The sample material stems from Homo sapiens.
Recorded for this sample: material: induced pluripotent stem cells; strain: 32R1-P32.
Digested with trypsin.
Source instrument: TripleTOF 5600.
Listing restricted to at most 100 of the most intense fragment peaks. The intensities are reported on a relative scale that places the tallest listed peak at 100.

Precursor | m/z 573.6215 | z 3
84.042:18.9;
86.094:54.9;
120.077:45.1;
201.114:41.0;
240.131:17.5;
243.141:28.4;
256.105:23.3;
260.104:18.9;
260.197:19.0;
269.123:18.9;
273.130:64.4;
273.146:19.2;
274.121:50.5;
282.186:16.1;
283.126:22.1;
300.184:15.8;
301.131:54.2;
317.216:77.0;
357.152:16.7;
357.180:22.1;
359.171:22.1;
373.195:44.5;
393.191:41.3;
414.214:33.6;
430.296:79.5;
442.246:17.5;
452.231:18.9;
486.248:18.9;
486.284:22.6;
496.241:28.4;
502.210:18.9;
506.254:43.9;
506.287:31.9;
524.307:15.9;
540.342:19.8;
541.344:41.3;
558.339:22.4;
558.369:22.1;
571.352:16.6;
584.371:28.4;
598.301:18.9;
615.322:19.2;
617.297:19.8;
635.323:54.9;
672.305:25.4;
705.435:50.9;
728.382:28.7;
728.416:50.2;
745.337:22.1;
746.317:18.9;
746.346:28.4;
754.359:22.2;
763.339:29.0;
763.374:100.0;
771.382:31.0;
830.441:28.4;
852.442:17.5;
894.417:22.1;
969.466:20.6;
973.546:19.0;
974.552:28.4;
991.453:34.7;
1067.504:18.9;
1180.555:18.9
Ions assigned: y3 +MSR = 393.191, y5 +EL = 635.323, y6 +Q = 763.374, y7 +M = 894.417, y8 +P = 991.453, y8++ = 496.241, y10++ +LE = 617.297, b2 +LC[Carbamidomethyl] = 274.121, b3 +V = 373.195, y6-NH3 = 746.346, imm(L/I) = 86.094
Top hit: LC[Carbamidomethyl]VILEPMQELMSR
Certainty: 99%
Modifications: carbamidomethylation on C2; Elemental formula: C73H127N19O22S3; Observed mass: 1717.843 Da